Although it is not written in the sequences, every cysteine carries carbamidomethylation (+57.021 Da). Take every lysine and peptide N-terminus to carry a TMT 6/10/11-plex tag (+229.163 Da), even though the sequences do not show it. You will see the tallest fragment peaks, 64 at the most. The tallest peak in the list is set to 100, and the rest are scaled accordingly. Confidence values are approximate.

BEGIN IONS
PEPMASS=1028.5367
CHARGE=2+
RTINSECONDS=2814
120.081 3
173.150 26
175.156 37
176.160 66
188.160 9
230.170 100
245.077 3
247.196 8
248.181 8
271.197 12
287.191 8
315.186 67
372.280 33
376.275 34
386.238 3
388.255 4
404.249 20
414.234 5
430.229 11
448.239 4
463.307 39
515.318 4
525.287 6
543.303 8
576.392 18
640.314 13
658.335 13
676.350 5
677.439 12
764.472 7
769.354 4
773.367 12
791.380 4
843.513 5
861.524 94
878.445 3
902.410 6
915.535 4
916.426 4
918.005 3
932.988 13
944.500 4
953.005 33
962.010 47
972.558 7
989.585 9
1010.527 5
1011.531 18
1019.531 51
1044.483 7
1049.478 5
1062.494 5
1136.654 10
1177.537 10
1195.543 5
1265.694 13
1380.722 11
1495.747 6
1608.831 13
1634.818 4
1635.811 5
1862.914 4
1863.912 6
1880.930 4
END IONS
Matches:
  W[Dioxidation]IDDEFQPSTLSK (prob. 0.90)
Chemical formula: C87[13C]8H144N18[15N]2O30; Precursor mass error: +1.1 ppm; Backbone bonds with an ion: 12 of 12; Precursor neutral mass: 2055.059 Da
Fragment annotation: 120.081 = F immonium; 230.170 = tag ion; 376.275 = y1; 448.239 = b1; 463.307 = y2; 576.392 = y3; 658.335 = b3-H2O; 676.350 = b3; 677.439 = y4; 764.472 = y5; 773.367 = b4-H2O; 791.380 = b4; 843.513 = y6-H2O; 861.524 = y6; 902.410 = b5-H2O; 972.558 = y7-NH3; 989.585 = y7; 1019.531 = p-H2O 2+; 1049.478 = b6-H2O; 1136.654 = y8; 1177.537 = b7-H2O; 1195.543 = b7; 1265.694 = y9; 1380.722 = y10; 1495.747 = y11; 1608.831 = y12

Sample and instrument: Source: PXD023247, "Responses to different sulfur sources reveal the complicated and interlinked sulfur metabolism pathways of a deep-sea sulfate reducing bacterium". The sample analysed here came from Oceanidesulfovibrio marinus. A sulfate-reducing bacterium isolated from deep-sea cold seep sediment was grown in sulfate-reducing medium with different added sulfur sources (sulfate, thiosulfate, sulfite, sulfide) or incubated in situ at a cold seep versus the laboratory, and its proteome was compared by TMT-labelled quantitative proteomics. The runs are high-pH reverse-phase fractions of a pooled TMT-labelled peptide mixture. Recorded for this sample: run type: fraction series; strain: CS1; material: cells. The digesting enzyme was trypsin. Spectra were acquired by HCD fragmentation; the instrument was Q Exactive Plus.